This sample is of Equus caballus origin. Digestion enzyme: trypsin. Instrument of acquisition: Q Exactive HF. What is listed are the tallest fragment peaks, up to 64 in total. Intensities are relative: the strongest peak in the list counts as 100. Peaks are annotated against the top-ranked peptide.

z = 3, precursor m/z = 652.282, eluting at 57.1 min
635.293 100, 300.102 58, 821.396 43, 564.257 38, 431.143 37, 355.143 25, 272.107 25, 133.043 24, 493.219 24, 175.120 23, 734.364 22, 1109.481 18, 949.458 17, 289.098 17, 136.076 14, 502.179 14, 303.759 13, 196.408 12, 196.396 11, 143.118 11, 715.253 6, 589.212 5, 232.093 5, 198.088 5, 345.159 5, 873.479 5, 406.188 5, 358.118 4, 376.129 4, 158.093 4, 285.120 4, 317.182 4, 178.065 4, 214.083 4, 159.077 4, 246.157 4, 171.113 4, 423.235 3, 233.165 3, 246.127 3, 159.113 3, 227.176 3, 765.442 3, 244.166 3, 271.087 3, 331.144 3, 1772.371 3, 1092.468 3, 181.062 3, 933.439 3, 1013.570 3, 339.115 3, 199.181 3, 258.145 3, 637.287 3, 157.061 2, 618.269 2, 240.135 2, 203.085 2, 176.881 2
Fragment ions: y1 +R = 175.120; y2 +A = 246.157; y3 +C[Carbamidomethyl] = 406.188; y4 +S = 493.219; y5 +A = 564.257; y6 +A = 635.293; y7 +V = 734.364; y8 +S = 821.396; y9 +Q = 949.458; y10 +C[Carbamidomethyl] = 1109.481; b3 +C[Pyro-carbamidomethyl]GV = 300.102; b4 +M = 431.143; b5 +A = 502.179; b6 +S = 589.212; y1-17 = 158.093; y6-17 = 618.269; y10-17 = 1092.468; b8-18 = 715.253; a3 = 272.107; internal GL-28 = 143.118; internal AS = 159.077; internal GL = 171.113; internal MA = 203.085; internal SSG-18 = 214.083; internal SSG = 232.093; internal SGL-18 = 240.135; internal SGL = 258.145; internal C[Carbamidomethyl]Q = 289.098; internal GLC[Carbamidomethyl] = 331.144; internal C[Carbamidomethyl]QS-18 = 358.118; internal C[Carbamidomethyl]QS = 376.129; C(cam) immonium = 133.043
Likeliest peptide: C[Pyro-carbamidomethyl]GVMASSGLC[Carbamidomethyl]QSVAASC[Carbamidomethyl]AR, probability 70%
Neutral mass: 1953.824 Da